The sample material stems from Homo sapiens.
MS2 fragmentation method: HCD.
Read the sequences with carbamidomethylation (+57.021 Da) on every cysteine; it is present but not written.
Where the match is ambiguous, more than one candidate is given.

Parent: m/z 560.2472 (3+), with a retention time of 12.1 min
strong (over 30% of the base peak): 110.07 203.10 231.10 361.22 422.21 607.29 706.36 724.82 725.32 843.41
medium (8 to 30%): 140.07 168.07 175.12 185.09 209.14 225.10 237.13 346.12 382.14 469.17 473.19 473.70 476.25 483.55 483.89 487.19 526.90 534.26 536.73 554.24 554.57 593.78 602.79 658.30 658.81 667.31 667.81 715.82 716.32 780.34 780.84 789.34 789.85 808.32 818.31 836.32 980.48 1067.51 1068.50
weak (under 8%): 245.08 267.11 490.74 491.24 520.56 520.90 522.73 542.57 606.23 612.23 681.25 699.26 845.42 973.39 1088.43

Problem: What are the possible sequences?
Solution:
1) TEDEHSHHVMDSVR (0.99)

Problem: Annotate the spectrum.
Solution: y12(2+) 13C 725.32, y5 607.29, a2 203.10, y6 706.36, immonium H 110.07, y12(2+) 724.82, y3 361.22, y7 843.41, y7(2+) 422.21, b2 231.10, y4 476.25, y1 175.12, y10(2+) 602.79, p-17(3+) 554.57, b8(2+) 487.19, y8 980.48, y9(2+) 534.26, b7 836.32, y12-17(2+) 716.32, HS internal 225.10, y9 1067.51, y11(2+) 13C 667.81, y11-18(2+) 13C 658.81, b3 346.12, y11-18(2+) 658.30, y12-18(2+) 715.82, b7-18 818.31, y12(3+) 13C 483.89, a7 808.32, HV-28 internal 209.14, y13-17(2+) 780.84, DEH internal 382.14, p-18(3+) 554.24, DEHS internal 469.17, y11(2+) 667.31, b9(2+) 536.73, y12(3+) 483.55, HV internal 237.13, y13(2+) 789.34, y10-18(2+) 593.78, y13-18(2+) 780.34, b6-18 681.25, y8(2+) 13C 491.24, ED internal 245.08, y8(2+) 490.74, b5 612.23, b6 699.26, b8 973.39, EH internal 267.11